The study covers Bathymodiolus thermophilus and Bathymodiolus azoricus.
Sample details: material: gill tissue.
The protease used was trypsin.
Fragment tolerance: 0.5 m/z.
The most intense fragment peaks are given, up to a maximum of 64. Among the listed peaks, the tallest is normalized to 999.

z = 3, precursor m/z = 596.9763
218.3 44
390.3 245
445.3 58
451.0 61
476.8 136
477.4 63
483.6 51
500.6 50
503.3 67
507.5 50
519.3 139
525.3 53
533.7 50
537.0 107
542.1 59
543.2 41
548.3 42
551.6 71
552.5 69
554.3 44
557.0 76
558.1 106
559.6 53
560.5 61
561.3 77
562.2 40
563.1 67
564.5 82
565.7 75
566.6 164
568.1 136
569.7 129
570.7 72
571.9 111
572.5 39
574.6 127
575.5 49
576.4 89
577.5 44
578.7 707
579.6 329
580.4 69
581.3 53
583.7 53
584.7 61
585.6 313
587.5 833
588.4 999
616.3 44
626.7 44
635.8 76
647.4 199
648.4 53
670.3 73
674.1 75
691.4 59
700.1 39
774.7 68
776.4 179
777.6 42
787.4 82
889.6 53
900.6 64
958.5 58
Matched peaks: {"390.3": "y3", "519.3": "y4", "647.4": "y5", "776.4": "y6", "889.6": "y7", "445.3": "y7 2+", "560.5": "y9 2+", "774.7": "y13 2+", "900.6": "b8", "451.0": "b8 2+", "507.5": "b9 2+", "571.9": "b10 2+", "525.3": "b5-NH3", "648.4": "y5 isotope"}
Candidates, best first:
1. IKTQAQTEIEQESQR 99%
Mods: none | Formula: C73H125N23O29 | Error: +3.2 ppm | Matched intensity: 18% | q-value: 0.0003 | Precursor neutral mass: 1787.907 Da